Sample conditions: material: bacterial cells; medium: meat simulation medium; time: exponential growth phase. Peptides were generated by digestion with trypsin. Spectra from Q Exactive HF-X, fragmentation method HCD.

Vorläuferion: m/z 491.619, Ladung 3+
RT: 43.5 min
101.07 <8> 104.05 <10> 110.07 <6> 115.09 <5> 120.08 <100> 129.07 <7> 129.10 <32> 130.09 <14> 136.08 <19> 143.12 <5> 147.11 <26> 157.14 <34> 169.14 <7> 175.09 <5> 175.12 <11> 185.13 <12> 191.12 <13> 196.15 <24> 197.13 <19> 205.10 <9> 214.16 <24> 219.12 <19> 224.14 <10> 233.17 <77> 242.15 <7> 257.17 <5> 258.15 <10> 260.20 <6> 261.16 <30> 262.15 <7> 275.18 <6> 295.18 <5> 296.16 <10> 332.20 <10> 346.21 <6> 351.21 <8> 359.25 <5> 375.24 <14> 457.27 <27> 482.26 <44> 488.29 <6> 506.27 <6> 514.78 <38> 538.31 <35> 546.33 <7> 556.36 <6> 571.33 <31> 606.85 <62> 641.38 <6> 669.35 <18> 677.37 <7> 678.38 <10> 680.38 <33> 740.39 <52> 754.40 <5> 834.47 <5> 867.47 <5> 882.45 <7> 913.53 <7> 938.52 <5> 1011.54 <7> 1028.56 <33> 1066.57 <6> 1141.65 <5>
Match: IFALN[Deamidated]SNRPLAQK
Match probability: 0.99
Modified residues: deamidation on N5 | Share of listed intensity explained: 60% | Backbone bonds with an ion: 9 of 12 | Protein match: Ribose-phosphate pyrophosphokinase (prs, A0A2R8A412) | Observed mass: 1471.835 Da | Stretches of unproven order: S6-R8, P9-L10
Fragment assignments: 120.08 imm. F, 233.17 a2, 606.85 y11(2+), 514.78 y9(2+), 157.14 int. AL-CO, 1028.56 y9, 680.38 y12(2+), 129.10 y1-H2O, 571.33 y10(2+), 261.16 b2, 457.27 y8(2+), 147.11 y1, 219.12 int. FA, 130.09 y1-NH3, 191.12 int. FA-CO, 185.13 int. AL, 332.20 b3, 258.15 y2-NH3, 101.07 imm. Q, 913.53 y8, 1011.54 y9-NH3, 346.21 y3, 275.18 y2, 506.27 y9-NH3(2+), 556.36 y5, 1141.65 y10, 257.17 y2-H2O